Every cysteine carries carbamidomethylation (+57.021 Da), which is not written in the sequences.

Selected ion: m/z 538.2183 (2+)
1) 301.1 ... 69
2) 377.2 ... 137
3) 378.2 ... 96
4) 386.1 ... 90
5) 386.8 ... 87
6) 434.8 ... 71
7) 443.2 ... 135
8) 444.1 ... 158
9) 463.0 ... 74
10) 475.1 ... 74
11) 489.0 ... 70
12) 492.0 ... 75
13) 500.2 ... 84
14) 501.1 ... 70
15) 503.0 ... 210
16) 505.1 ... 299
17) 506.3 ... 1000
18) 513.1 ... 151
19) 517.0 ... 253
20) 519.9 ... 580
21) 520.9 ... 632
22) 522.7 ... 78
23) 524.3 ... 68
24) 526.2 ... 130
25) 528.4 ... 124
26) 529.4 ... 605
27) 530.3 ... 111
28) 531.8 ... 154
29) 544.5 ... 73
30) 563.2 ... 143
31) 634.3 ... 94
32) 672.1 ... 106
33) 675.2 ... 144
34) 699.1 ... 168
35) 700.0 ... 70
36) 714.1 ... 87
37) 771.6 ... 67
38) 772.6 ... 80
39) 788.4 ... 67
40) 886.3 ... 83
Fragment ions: 377.2 (y3); 563.2 (y5); 634.3 (y6); 886.3 (y8); 513.1 (b4); 699.1 (b6); 475.1 (y4-NH3); 434.8 (y8-H2O++); 386.1 (y7++ or b7++); 529.4 (prec-H2O++); 700.0 (b6 iso1)
Candidate: (+42.01)-M(+15.99)DHAADAMR
How sure: confident, 99%
Close rivals: nothing close
Mods: acetylation on the N-terminus and oxidation on M1
Elemental formula: C41H66N14O16S2
Explained intensity: 25%
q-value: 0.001
Protein match: Fructose-1,6-bisphosphatase, cytosolic (KP509_30G031700, A0A8T2R3A9)
Position in protein: 1-9
Neutral mass: 1074.422 Da

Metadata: The analysed material came from Ceratopteris richardii. Sample details: run type: fraction series; material: frond extract; extract: native extract, size exclusion chromatography. Digestion protease: trypsin. The instrument was Orbitrap Fusion. Low-resolution MS/MS; allow 0.5 m/z on fragment masses.